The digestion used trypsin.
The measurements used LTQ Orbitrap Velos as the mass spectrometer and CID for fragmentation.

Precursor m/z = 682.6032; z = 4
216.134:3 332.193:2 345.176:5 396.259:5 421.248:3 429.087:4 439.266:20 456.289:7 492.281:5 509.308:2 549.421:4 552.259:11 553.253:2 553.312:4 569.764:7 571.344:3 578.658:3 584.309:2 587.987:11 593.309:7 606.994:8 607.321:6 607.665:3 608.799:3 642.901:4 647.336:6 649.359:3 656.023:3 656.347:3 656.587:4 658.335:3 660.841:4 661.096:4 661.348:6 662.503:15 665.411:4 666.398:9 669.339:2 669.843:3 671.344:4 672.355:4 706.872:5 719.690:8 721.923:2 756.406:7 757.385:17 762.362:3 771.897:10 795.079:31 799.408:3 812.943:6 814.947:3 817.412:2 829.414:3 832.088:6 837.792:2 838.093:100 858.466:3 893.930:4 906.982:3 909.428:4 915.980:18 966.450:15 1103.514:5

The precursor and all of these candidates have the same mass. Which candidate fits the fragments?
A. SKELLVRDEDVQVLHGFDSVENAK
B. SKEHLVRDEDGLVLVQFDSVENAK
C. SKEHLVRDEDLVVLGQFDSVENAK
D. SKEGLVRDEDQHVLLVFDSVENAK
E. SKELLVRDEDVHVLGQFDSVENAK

SKELLVRDEDVQVLHGFDSVENAK, labeled A. Matched b and y ions stand at 27 for A, 13 for B, 13 for C, 12 for D and 19 for E.

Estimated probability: 0.99
Peak assignments: 216.134 b2, 332.193 y3, 345.176 b3, 552.259 y10(2+), 571.344 b5, 584.309 b10-H2O(2+), 587.987 b15(3+), 593.309 b10(2+), 606.994 b16(3+), 608.799 y11(2+), 647.336 y6, 656.023 b17(3+), 658.335 y12(2+), 660.841 y23(4+), 661.096 y23(4+) 13C, 661.348 y23(4+) 13C2, 706.872 b12(2+), 719.690 y19(3+), 756.406 b13(2+), 757.385 y20(3+), 762.362 y7, 771.897 y14(2+), 795.079 y21(3+), 799.408 b21(3+), 812.943 b14(2+), 829.414 y15(2+), 838.093 y22(3+), 893.930 y16(2+), 909.428 y8, 966.450 y9, 1103.514 y10